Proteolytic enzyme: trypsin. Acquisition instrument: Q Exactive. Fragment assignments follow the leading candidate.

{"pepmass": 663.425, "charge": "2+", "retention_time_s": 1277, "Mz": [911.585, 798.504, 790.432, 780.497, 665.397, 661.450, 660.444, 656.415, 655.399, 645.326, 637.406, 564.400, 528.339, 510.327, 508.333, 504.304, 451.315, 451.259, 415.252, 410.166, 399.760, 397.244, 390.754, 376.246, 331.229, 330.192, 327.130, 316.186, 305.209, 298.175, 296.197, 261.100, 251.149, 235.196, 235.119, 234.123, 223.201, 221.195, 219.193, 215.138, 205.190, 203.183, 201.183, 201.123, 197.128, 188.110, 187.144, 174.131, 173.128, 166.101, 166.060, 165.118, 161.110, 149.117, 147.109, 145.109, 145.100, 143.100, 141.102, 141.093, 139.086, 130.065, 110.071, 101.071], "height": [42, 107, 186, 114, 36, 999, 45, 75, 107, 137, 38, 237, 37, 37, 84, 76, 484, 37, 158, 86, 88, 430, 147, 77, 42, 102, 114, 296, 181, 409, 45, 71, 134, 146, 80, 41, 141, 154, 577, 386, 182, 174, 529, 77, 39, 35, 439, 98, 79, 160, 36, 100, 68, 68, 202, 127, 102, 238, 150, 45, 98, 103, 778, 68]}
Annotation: 110.071 = H immonium | 173.128 = internal-TV-CO | 187.144 = a2 | 197.128 = b2-H2O | 201.123 = internal-TV | 215.138 = b2 | 235.119 = internal-HP | 251.149 = internal-LH | 298.175 = b3-H2O | 305.209 = tag ion | 316.186 = b3 | 397.244 = b4-H2O | 399.760 = y4++ | 415.252 = b4 | 451.315 = y1 | 510.327 = b5-H2O | 528.339 = b5 | 564.400 = y2 | 637.406 = a6 | 661.450 = y3 | 665.397 = b6 | 780.497 = y4-H2O | 798.504 = y4 | 911.585 = y5
Call: TLTVLHPLK(+304.21)
Probability: 99%
Modified residues: an iTRAQ 8-plex tag on K9 | Molecular formula: C55[13C]7H108N15[15N]O15 | Calculated mass: 1324.8385 Da | Backbone bonds with an ion: 7 of 8 | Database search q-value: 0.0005 | Precursor neutral mass: 1324.835 Da